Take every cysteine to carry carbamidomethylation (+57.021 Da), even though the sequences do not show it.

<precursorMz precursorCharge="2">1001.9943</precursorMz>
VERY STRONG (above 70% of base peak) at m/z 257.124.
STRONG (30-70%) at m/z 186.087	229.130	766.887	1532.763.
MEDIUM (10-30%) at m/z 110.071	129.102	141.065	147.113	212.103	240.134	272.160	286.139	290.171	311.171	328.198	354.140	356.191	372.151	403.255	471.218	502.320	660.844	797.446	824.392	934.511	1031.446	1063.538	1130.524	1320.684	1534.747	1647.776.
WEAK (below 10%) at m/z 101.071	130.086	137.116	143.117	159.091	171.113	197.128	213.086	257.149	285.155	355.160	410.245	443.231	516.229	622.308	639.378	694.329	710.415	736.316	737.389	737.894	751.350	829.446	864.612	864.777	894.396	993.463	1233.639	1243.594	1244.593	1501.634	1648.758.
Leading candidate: GGAAVDPDSGLEHSAHVLE[Methyl]K (probable)
Formula: C85H135N25O31
Theoretical neutral mass: 2001.9756 Da
Source protein: Poly [ADP-ribose] polymerase 1 (PARP1, P09874)
Taxon: Homo sapiens
Fragment annotation: 110.071 immonium H | 129.102 y(1)-H2O | 130.086 y(1)-NH3 | 143.117 internal-AV-CO | 147.113 y(1) | 171.113 internal-AV | 186.087 b(3) | 213.086 internal-DP | 229.130 a(4) | 257.124 b(4) | 257.149 internal-LE[Methyl] | 272.160 y(2)-H2O | 286.139 internal-AVD | 290.171 y(2) | 328.198 a(5) | 354.140 internal-EHS | 356.191 b(5) | 403.255 y(3) | 471.218 b(6) | 502.320 y(4) | 639.378 y(5) | 660.844 y(12)(2+) | 710.415 y(6) | 766.887 y(14)(2+) | 797.446 y(7) | 824.392 y(15)(2+) | 934.511 y(8) | 993.463 p-NH3(2+) | 1063.538 y(9) | 1233.639 y(11) | 1320.684 y(12) | 1532.763 y(14) | 1647.776 y(15)

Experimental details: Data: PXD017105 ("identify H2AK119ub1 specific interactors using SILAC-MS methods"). Sample from Homo sapiens. Sample details: strain: HEK293T; material: nuclear extract pull-down; extract: mononucleosome pull-down, in-gel digest; bait: H2AK119ub1 mononucleosome and unmodified H2A mononucleosome mixed. The protein sample was treated with trypsin for digestion. Mass spectrometer Q Exactive, fragmentation HCD.